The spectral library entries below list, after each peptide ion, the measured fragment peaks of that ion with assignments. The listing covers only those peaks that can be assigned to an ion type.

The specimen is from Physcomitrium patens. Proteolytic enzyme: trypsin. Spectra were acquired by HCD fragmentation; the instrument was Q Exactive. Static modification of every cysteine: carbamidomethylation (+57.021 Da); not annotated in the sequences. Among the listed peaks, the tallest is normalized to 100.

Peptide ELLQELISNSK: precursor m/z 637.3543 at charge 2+
199.181 : 16 (int LL-CO)
215.139 : 100 (a2)
227.174 : 15 (int LL)
234.145 : 17 (y2)
242.149 : 36 (int LQ)
243.134 : 62 (b2)
258.107 : 15 (int QE)
338.208 : 22 (b3-H2O)
435.219 : 59 (y4)
450.745 : 23 (y8-H2O++)
548.301 : 30 (y5)
661.386 : 29 (y6)
790.429 : 46 (y7)
901.462 : 21 (y8-NH3)
918.479 : 21 (y8)
1031.576 : 21 (y9)
Chance of being right: 0.99